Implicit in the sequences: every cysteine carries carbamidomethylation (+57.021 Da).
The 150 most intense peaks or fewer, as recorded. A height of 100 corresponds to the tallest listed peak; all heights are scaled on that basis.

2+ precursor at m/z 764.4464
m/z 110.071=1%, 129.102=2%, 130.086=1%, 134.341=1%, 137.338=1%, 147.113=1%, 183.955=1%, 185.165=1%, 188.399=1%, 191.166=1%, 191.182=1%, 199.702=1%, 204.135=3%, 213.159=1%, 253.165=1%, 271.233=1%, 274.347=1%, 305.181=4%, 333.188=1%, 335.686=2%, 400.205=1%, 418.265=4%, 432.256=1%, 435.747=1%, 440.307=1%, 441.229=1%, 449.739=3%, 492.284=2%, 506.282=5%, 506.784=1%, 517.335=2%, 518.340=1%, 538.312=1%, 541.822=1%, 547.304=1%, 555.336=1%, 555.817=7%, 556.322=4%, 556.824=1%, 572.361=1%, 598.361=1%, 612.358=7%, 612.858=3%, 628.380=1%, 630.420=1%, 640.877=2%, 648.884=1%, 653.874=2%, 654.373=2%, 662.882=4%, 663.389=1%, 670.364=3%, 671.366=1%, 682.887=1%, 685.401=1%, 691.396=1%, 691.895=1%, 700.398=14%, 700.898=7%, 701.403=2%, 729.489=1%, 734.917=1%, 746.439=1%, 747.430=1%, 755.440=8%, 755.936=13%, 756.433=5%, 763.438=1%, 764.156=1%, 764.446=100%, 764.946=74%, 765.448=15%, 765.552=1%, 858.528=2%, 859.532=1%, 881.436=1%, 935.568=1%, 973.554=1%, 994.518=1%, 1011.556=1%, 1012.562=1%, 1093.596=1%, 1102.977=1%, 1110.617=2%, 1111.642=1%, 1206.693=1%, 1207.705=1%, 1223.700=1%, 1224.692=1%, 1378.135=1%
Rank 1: IRR(me)DDEVIVLTGK - toss-up; alternatively IRRD(me)DEVIVLTGK - long shot; alternatively IR(me)RDDEVIVLTGK - long shot
Localization is not certain.
Explained peaks (top candidate):
129.102 → y(1)-H2O
130.086 → y(1)-NH3
147.113 → y(1)
185.165 → int(VI-CO)
204.135 → y(2)
213.159 → int(VI)
253.165 → b(2)-NH3
305.181 → y(3)
400.205 → b(6)^2
418.265 → y(4)
440.307 → b(3)
441.229 → b(7)-NH3^2
449.739 → b(7)^2
506.282 → b(8)^2
506.784 → b(8)^2 13C
517.335 → y(5)
518.340 → y(5) 13C
538.312 → b(4)-NH3
547.304 → b(9)-NH3^2
555.336 → b(4)
555.817 → b(9)^2
556.322 → b(9)^2 13C
556.824 → b(9)^2 13C2
612.358 → b(10)^2
612.858 → b(10)^2 13C
630.420 → y(6)
653.874 → b(11)-H2O^2
654.373 → b(11)-H2O^2 13C
662.882 → b(11)^2
663.389 → b(11)^2 13C
670.364 → b(5)
671.366 → b(5) 13C
682.887 → b(12)-NH3^2
691.396 → b(12)^2
691.895 → b(12)^2 13C
729.489 → y(7)
755.440 → precursor-H2O^2
755.936 → precursor-NH3^2
756.433 → precursor-NH3^2 13C
764.446 → precursor^2
764.946 → precursor^2 13C
765.448 → precursor^2 13C2
858.528 → y(8)
859.532 → y(8) 13C
881.436 → b(7)-NH3
973.554 → y(9)
994.518 → b(8)-NH3
1011.556 → b(8)
1012.562 → b(8) 13C
1093.596 → b(9)-NH3
1110.617 → b(9)
1206.693 → b(10)-NH3
1207.705 → b(10)-NH3 13C
1223.700 → b(10)

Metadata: Cleaved with trypsin. MS/MS on Q Exactive, fragmentation by HCD.